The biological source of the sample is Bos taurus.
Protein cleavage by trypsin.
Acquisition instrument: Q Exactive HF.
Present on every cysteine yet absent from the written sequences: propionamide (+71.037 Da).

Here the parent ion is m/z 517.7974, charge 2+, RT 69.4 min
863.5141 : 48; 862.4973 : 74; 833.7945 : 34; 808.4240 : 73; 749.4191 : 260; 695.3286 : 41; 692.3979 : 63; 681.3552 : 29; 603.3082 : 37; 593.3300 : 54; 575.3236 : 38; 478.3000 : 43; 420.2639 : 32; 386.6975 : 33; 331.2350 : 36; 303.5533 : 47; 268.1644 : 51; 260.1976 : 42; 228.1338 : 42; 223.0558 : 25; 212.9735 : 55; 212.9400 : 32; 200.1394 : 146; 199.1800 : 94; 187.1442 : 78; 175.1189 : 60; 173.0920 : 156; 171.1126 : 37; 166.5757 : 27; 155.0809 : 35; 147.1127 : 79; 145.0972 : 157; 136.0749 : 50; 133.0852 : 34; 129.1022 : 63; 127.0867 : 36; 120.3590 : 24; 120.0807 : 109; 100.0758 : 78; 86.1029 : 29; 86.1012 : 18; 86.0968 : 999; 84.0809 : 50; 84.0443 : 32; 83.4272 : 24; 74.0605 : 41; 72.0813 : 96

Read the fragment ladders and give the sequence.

The neutral mass is 1033.580 Da for the 2+ precursor at m/z 517.7974.

y series, reading in from the C-terminus, initial value water plus a proton (19.018):
y1 147.1127: +128.0949 = K
y2 260.1976: +113.0849 = L/I
y3 331.2350: +71.0374 = A
y4 478.3000: +147.0650 = F
y5 593.3300: +115.0300 = D
y6 692.3979: +99.0679 = V
y7 749.4191: +57.0212 = G
y8 862.4973: +113.0782 = L/I
The last y ion falls 172.09 short of MH+, which corresponds to tentatively A + T, order unknown

The steps fix {172.09}LGVDFALK, where a mass stands for residues that they leave open. L is written for L/I.

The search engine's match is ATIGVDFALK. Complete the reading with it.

172.09 = AT (calculated 172.085)
Peptide mass: 1033.581 Da (calculated).

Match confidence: very high, 99%
Marked peaks: 72.0813 [immonium V] | 74.0605 [immonium T] | 84.0809 [immonium K-NH3] | 86.0968 [immonium L/I] | 120.0807 [immonium F] | 129.1022 [y1-H2O+] | 145.0972 [a2+] | 147.1127 [y1+] | 155.0809 [b2-H2O+] | 171.1126 [internal IG] | 173.0920 [b2+] | 260.1976 [y2+] | 268.1644 [b3-H2O+] | 331.2350 [y3+] | 478.3000 [y4+] | 575.3236 [y5-H2O+] | 593.3300 [y5+] | 692.3979 [y6+] | 749.4191 [y7+] | 862.4973 [y8+]